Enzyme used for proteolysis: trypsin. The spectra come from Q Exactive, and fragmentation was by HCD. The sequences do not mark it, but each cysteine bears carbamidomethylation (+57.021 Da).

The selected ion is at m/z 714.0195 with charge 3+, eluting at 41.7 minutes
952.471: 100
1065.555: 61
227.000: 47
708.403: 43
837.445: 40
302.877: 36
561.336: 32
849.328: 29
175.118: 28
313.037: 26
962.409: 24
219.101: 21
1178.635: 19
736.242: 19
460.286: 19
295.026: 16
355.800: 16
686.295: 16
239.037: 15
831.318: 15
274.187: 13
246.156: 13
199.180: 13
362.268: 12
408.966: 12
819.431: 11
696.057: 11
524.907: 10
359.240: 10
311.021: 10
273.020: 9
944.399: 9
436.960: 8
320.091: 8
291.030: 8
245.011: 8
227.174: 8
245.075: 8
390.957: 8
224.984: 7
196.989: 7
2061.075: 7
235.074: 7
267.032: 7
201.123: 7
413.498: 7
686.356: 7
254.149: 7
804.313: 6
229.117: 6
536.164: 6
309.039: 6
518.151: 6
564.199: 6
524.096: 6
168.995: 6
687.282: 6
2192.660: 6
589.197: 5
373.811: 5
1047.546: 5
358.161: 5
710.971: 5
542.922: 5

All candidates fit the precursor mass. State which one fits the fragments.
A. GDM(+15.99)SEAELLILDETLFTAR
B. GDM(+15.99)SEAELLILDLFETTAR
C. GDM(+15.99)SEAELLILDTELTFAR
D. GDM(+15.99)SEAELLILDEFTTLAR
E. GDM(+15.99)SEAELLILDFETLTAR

Option D, GDM(+15.99)SEAELLILDEFTTLAR.

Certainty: 99%
Fragment assignments: y8 at 952.471 | y9 at 1065.555 | y6 at 708.403 | y7 at 837.445 | y5 at 561.336 | b8 at 849.328 | y1 at 175.118 | b9 at 962.409 | y10 at 1178.635 | b7 at 736.242 | y4 at 460.286 | b8-H2O at 831.318 | y2 at 246.156 | LL-CO internal at 199.180 | y7-H2O at 819.431 | y3 at 359.240 | b9-H2O at 944.399 | b3 at 320.091 | LL internal at 227.174 | DE internal at 245.075 | M(+15.99)S internal at 235.074 | LD-CO internal at 201.123 | LD internal at 229.117 | b5 at 536.164 | b5-H2O at 518.151 | b6-H2O at 589.197 | y9-H2O at 1047.546 | LDE internal at 358.161